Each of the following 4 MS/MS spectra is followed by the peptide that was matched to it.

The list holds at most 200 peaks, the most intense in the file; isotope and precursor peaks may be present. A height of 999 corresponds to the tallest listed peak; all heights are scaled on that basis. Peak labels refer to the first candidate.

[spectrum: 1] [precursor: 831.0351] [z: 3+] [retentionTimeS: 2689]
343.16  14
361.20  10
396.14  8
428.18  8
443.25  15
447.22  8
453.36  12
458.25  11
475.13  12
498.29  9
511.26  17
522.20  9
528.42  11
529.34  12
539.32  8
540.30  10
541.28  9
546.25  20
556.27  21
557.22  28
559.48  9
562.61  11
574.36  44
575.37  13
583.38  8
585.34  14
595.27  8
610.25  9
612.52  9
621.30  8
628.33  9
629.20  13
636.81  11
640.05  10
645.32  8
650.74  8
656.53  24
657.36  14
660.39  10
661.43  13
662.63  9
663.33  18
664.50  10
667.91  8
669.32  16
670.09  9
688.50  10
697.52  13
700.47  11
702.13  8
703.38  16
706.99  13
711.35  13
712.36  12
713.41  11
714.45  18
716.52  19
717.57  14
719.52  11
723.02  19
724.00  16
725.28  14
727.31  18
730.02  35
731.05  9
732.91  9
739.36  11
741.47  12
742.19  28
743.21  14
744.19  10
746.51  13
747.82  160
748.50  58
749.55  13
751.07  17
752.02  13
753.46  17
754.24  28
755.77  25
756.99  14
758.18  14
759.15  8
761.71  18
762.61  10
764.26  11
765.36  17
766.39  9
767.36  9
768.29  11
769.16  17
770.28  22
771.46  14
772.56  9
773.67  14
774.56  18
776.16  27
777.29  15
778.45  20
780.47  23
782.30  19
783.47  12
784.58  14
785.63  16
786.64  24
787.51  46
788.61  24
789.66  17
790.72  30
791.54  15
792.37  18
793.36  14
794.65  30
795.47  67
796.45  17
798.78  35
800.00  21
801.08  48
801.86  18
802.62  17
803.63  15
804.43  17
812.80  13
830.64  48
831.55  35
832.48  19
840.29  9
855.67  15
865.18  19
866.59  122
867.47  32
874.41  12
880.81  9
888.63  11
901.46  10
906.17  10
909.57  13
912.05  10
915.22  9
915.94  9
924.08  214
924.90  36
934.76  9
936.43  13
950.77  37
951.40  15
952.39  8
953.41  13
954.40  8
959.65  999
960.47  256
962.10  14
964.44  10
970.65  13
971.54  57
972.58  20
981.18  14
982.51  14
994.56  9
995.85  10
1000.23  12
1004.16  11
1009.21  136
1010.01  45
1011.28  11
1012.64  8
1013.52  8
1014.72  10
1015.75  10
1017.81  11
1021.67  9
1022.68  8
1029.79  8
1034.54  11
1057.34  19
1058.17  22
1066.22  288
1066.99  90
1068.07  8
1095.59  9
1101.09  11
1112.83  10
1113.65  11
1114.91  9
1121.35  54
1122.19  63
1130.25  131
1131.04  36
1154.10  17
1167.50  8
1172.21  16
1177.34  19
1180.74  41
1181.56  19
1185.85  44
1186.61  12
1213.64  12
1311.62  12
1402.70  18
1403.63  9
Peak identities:
  656.53 y10++
  730.02 y11++
  866.59 y13++
  924.08 y14++
  959.65 y15++
  1009.21 y16++
  1066.22 y17++
  1130.25 y18++
  574.36 b5
  747.82 y18-H2O+++
  556.27 b5-H2O
  557.22 b5-NH3
  575.37 b5 iso1
Hits:
1) MTQNVADIC[Carbamidomethyl]FYNENKTEEER, probability 99%
PTMs: carbamidomethylation on C9
Chemical formula: C103H159N29O39S2
Precursor mass error: +1.7 ppm
Order taken from the database: M1-T2, I8-C9, Y11-R20

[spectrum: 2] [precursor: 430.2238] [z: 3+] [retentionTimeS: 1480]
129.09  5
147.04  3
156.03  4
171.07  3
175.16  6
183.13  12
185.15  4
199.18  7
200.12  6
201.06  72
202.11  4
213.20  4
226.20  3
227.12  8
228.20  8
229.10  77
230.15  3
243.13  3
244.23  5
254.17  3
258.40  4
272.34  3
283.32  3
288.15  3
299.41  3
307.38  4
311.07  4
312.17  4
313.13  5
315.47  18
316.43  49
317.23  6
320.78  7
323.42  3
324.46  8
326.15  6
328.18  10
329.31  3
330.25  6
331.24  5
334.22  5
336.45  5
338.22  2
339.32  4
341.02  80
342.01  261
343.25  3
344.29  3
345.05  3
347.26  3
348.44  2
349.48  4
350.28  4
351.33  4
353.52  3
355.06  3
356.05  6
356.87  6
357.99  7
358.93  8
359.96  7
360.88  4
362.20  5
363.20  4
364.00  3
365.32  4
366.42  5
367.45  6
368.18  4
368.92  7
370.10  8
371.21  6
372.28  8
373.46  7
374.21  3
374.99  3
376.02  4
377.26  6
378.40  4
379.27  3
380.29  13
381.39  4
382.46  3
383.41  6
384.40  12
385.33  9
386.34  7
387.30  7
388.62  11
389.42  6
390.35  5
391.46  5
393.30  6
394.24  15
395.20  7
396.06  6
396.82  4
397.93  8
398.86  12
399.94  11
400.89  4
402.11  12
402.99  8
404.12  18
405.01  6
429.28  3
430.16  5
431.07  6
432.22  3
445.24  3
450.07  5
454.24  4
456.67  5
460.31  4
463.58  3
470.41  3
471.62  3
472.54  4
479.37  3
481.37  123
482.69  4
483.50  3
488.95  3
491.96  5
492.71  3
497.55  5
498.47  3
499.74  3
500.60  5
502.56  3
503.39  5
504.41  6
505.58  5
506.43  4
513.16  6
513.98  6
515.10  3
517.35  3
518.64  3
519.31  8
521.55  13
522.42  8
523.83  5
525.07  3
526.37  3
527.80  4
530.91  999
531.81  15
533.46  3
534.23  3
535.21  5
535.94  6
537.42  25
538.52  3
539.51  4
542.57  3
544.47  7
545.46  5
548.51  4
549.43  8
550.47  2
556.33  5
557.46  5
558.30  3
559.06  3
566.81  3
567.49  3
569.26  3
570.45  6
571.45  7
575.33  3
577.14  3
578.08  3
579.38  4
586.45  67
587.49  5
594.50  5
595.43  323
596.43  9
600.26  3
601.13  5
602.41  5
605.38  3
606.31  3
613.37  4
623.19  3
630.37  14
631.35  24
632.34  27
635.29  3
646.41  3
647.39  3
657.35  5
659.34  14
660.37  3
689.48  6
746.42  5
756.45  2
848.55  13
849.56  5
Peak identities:
  481.37 y9++
  530.91 y10++
  595.43 y11++
  229.10 b2
  586.45 y11-H2O++
  537.42 b6-H2O
  201.06 a2
  538.52 b6-H2O iso1
Hits:
1) VEVIGGSKDC[Carbamidomethyl]PK, probability 90%
PTMs: carbamidomethylation on C10
Chemical formula: C54H93N15O19S
Precursor mass error: +0.2 ppm
Order taken from the database: I4-K12

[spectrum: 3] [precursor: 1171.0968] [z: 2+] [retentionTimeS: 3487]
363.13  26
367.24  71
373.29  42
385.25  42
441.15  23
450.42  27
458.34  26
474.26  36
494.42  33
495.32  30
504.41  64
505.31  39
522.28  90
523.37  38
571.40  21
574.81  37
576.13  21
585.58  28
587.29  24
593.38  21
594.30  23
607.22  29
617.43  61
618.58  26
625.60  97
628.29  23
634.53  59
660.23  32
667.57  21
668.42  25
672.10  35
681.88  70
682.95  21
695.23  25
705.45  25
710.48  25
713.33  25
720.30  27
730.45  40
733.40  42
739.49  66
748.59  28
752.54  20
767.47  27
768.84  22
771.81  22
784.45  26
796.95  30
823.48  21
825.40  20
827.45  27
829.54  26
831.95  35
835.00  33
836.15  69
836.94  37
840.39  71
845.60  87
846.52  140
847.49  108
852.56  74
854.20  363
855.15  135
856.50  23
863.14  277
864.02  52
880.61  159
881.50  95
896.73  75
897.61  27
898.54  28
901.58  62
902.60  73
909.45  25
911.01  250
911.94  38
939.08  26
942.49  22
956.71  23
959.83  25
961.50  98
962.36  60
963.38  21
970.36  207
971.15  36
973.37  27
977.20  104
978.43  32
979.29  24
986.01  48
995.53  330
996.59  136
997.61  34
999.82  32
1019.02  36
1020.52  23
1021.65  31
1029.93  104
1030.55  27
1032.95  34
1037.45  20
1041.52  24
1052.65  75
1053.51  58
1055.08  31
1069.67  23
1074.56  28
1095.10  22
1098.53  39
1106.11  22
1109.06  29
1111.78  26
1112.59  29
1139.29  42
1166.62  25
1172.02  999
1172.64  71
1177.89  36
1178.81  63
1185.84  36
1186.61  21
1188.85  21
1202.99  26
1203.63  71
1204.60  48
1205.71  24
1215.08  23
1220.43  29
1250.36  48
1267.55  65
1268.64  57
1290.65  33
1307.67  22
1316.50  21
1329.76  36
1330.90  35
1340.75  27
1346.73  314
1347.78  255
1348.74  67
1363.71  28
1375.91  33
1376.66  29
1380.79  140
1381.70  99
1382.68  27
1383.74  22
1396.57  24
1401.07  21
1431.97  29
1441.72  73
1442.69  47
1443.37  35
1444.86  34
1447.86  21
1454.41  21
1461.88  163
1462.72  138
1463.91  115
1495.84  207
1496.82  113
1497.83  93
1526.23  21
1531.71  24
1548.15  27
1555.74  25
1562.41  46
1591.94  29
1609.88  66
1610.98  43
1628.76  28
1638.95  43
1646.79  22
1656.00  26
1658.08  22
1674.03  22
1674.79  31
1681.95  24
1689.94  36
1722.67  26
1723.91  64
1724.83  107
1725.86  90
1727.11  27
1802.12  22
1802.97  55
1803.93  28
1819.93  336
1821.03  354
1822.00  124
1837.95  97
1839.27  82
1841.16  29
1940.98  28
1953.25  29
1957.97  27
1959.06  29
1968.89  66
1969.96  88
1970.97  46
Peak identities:
  522.28 y4
  1267.55 y10
  634.53 y10++
  1380.79 y11
  1968.89 y16
  373.29 b4
  961.50 b9
  1074.56 b10
  1819.93 b16
  1363.71 y11-NH3
  1837.95 y15-NH3
  523.37 y4 iso1
  962.36 b9 iso1
  1268.64 y10 iso1
  1381.70 y11 iso1
  1821.03 b16 iso1
  1969.96 y16 iso1
Hits:
1) ATAENEFVVLKKDVDC[Carbamidomethyl]AYLR, probability 90%
PTMs: carbamidomethylation on C16
Chemical formula: C103H165N27O33S
Precursor mass error: +0.3 ppm
Order taken from the database: A1-E4, N5-V9, K11-C16, A17-R20

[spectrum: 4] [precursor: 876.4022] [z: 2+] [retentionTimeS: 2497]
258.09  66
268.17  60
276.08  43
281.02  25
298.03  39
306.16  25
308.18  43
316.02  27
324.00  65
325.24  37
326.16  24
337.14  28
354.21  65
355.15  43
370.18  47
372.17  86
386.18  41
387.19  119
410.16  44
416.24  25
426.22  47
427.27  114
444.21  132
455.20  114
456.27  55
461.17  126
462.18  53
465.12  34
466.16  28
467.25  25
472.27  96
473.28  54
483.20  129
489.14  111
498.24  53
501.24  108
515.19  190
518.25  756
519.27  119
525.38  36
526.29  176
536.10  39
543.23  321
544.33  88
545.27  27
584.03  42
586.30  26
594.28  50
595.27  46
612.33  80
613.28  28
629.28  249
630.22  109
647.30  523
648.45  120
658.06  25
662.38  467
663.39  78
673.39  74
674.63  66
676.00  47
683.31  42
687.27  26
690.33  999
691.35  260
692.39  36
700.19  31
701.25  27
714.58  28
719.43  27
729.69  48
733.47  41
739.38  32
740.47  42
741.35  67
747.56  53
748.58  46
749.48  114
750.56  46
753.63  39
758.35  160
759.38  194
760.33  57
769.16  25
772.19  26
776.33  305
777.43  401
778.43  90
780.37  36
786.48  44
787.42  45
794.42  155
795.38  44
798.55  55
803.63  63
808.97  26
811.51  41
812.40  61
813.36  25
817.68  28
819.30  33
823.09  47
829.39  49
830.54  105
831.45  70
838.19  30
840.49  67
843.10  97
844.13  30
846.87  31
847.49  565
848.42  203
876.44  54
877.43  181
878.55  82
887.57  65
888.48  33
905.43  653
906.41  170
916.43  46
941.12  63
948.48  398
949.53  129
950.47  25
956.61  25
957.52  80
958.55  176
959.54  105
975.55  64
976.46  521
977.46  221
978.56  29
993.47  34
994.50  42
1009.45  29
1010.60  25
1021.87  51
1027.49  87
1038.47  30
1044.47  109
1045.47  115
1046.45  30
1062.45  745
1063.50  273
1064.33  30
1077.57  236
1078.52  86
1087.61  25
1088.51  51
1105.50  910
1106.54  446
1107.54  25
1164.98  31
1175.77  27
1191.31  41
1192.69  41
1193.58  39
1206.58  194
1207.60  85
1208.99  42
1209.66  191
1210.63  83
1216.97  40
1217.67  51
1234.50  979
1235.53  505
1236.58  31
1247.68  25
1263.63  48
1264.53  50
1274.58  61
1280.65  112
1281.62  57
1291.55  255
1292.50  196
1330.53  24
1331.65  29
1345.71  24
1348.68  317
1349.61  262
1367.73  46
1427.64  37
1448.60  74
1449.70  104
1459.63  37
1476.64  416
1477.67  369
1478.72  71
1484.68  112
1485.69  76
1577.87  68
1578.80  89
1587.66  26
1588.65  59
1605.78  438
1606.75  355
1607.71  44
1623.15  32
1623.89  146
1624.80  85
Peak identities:
  276.08 y2
  461.17 y4
  518.25 y5
  647.30 y6
  776.33 y7
  847.49 y8
  1062.45 y10
  1209.66 y11
  1280.65 y12
  1427.64 y13
  1484.68 y14
  268.17 b2
  472.27 b4
  543.23 b5
  690.33 b6
  777.43 b7
  905.43 b8
  976.46 b9
  1105.50 b10
  1234.50 b11
  1291.55 b12
  1348.68 b13
  1476.64 b14
  1605.78 b15
  258.09 y2-H2O
  386.18 y3-H2O
  387.19 y3-NH3
  501.24 y5-NH3
  629.28 y6-H2O
  758.35 y7-H2O
  829.39 y8-H2O
  1044.47 y10-H2O
  1045.47 y10-NH3
  308.18 b3-NH3
  455.20 b4-NH3
  526.29 b5-NH3
  673.39 b6-NH3
  759.38 b7-H2O
  1088.51 b10-NH3
  1274.58 b12-NH3
  1330.53 b13-H2O
  1331.65 b13-NH3
  1459.63 b14-NH3
  1587.66 b15-H2O
  1588.65 b15-NH3
  515.19 a5
  662.38 a6
  1206.58 a11
  444.21 a4 or y4-NH3
  462.18 y4 iso1
  519.27 y5 iso1
  544.33 b5 iso1
  648.45 y6 iso1
  691.35 b6 iso1
  778.43 b7 iso1
  848.42 y8 iso1
  906.41 b8 iso1
  977.46 b9 iso1
  1046.45 y10-NH3 iso1
  1063.50 y10 iso1
  1106.54 b10 iso1
  1210.63 y11 iso1
  1235.53 b11 iso1
  1281.62 y12 iso1
  1292.50 b12 iso1
  1349.61 b13 iso1
  1477.67 b14 iso1
  1485.69 y14 iso1
  1606.75 b15 iso1
Hits:
1) [Gln->pyro-Glu]-QRGFAFSQAEEGGQEK, probability 99%
PTMs: cyclisation to pyroglutamate on the N-terminus
Chemical formula: C75H110N22O27
Precursor mass error: -0.7 ppm
Order taken from the database: Q1-R2

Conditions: organism=Saccharomyces cerevisiae. Proteolytic enzyme: trypsin. Acquisition details: instrument LTQ Orbitrap Velos, fragmentation CID. Fragments were measured at unit resolution, so match them within 0.5 m/z.